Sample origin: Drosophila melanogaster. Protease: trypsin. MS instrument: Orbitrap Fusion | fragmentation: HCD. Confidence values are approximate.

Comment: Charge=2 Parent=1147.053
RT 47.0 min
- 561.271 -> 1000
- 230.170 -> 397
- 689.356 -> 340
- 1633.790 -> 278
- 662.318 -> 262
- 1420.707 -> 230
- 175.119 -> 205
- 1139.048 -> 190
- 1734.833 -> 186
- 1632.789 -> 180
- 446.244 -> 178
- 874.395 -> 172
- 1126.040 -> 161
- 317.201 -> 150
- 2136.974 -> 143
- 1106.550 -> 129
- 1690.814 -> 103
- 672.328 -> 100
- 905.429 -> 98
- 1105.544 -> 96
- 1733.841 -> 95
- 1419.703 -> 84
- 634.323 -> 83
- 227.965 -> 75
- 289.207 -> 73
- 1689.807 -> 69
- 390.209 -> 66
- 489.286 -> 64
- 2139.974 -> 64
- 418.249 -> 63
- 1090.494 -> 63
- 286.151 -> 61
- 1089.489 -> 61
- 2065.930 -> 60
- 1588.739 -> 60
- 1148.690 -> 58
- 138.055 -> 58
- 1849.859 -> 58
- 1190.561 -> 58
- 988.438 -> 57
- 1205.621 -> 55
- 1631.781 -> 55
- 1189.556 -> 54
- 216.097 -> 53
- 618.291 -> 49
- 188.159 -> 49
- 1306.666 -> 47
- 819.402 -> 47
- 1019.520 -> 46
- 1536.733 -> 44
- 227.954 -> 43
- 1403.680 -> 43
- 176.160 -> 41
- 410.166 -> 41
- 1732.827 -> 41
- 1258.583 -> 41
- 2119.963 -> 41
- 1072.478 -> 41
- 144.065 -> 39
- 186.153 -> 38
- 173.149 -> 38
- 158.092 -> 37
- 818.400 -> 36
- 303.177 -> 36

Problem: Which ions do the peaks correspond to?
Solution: 158.092 y1-NH3, 175.119 y1, 216.097 int NT, 230.170 whole tag, 286.151 y2-NH3, 289.207 a1, 303.177 y2, 317.201 b1, 390.209 y3, 418.249 a2, 446.244 b2, 561.271 b3, 634.323 a4, 662.318 b4, 672.328 y6-NH3, 689.356 y6, 818.400 y7, 874.395 b6, 905.429 y8, 988.438 b7, 1089.489 b8, 1090.494 b8 iso1, 1105.544 y10, 1106.550 y10 iso1, 1419.703 y13, 1631.781 y15, 1732.827 y16

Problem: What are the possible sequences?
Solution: (tmt)-SEDTPDNTVSLSEPTTSQR, probability 0.99

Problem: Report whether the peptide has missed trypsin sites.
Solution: Missed cleavages: none.